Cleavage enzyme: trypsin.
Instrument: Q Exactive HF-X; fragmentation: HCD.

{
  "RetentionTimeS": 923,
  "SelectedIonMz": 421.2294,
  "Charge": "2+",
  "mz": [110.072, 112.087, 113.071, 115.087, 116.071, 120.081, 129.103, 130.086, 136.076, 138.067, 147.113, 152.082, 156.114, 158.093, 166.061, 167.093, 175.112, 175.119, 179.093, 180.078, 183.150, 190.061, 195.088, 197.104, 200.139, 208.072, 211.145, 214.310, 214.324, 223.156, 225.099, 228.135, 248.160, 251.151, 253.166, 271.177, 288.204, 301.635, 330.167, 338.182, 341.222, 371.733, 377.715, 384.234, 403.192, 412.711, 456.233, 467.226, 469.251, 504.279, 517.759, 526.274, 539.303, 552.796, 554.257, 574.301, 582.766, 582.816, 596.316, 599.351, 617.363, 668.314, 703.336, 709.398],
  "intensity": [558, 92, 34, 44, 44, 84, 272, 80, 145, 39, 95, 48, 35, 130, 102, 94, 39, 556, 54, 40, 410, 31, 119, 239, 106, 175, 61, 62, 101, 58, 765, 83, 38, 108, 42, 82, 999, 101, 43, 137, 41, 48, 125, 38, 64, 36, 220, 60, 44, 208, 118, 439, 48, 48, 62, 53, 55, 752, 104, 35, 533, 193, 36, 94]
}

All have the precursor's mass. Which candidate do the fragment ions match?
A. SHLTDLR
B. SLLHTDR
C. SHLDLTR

The answer is SHLTDLR, option A.

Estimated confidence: 98%
Ions assigned: 175.12 y1, 288.20 y2, 504.28 y4, 617.36 y5, 377.72 y6^2+, 225.10 b2, 338.18 b3, 554.26 b5, 158.09 y1-NH3, 271.18 y2-NH3, 599.35 y5-H2O, 197.10 a2, 223.16 int. HL-CO, 251.15 int. HL, 330.17 int. LTD, 467.23 int. HLTD, 110.07 Imm-H, 112.09 Imm-R-NH3